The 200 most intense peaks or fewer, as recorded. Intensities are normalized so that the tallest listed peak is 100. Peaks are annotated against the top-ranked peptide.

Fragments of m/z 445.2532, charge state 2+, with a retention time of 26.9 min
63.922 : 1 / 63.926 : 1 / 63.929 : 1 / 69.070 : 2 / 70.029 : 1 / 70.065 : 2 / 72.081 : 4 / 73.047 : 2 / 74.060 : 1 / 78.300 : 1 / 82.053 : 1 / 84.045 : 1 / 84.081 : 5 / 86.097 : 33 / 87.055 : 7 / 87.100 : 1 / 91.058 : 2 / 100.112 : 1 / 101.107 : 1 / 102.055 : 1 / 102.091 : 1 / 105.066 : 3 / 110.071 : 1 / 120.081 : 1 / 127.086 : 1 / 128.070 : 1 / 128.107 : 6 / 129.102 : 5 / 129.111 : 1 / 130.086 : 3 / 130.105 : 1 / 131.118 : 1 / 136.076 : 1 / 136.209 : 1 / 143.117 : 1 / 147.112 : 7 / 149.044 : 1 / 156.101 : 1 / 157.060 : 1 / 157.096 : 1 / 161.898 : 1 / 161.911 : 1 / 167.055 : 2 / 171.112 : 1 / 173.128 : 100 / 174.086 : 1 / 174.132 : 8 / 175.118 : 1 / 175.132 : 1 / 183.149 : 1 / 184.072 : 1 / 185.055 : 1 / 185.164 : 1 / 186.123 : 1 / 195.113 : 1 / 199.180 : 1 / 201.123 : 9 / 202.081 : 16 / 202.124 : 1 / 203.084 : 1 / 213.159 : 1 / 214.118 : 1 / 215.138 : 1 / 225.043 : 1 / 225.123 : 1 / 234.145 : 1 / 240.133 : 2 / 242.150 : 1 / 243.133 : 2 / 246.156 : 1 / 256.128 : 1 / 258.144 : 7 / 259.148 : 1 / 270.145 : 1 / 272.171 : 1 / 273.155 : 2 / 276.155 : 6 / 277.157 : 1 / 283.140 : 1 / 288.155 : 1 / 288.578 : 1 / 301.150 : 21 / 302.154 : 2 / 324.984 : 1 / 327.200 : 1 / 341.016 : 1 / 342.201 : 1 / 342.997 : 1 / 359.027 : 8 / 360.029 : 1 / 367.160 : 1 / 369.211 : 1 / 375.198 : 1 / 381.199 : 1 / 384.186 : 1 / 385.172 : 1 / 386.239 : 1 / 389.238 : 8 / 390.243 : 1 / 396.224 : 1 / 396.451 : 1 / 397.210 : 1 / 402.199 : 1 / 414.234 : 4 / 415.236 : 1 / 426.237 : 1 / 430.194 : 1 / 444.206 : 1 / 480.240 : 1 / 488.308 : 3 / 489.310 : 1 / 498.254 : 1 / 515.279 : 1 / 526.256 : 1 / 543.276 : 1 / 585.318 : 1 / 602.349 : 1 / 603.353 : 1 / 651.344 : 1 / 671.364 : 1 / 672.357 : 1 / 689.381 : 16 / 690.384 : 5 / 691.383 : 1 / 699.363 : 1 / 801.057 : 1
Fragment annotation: 147.112 is y(1) +K | 276.155 is y(2) +E | 389.238 is y(3) +L | 488.308 is y(4) +V | 602.349 is y(5) +N | 689.381 is y(6) +S | 201.123 is b(2) +SI | 288.155 is b(3) +S | 402.199 is b(4) +N | 129.102 is y(1)-H2O | 130.086 is y(1)-NH3 | 258.144 is y(2)-H2O | 585.318 is y(5)-NH3 | 671.364 is y(6)-H2O | 672.357 is y(6)-NH3 | 270.145 is b(3)-H2O | 384.186 is b(4)-H2O | 385.172 is b(4)-NH3 | 173.128 is a(2) | 174.086 is internal SN-CO | 184.072 is internal SN-H2O | 185.164 is internal VL-CO | 186.123 is internal NV-CO | 202.081 is internal SN | 213.159 is internal VL | 214.118 is internal NV | 215.138 is internal LE-CO | 225.123 is internal LE-H2O | 243.133 is internal LE | 283.140 is internal SNV-H2O | 301.150 is internal SNV | 327.200 is internal NVL | 342.201 is internal VLE | 414.234 is internal ISNV | 72.081 is imm(V) | 84.045 is imm(E-H2O) | 84.081 is imm(K-NH3) | 86.097 is imm(L/I) | 87.055 is imm(N) | 101.107 is imm(K) | 102.055 is imm(E) | 87.100 is imm(L/I) M+1 | 130.105 is y(1)-H2O M+1 | 174.132 is a(2) M+1 | 202.124 is b(2) M+1 | 203.084 is internal SN M+1 | 259.148 is y(2)-H2O M+1 | 277.157 is y(2) M+1 | 302.154 is internal SNV M+1 | 390.243 is y(3) M+1 | 415.236 is internal ISNV M+1 | 489.310 is y(4) M+1 | 603.353 is y(5) M+1 | 690.384 is y(6) M+1 | 691.383 is y(6) M+2
Best hit: SISNVLEK (prob. 99%)
Modified residues: none
Calculated mass: 888.4916 Da
Mass error: +0.2 ppm
Intensity explained: 83%
Bonds covered: 6 of 7
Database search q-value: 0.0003
Observed mass: 888.492 Da
Order taken from the database: S1-I2

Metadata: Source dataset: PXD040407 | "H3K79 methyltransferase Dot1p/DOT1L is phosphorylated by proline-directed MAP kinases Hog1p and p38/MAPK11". Sample origin: Saccharomyces cerevisiae. The sample: material: purified Dot1p protein (gel band). The digest was prepared with trypsin. The data come from Q Exactive HF.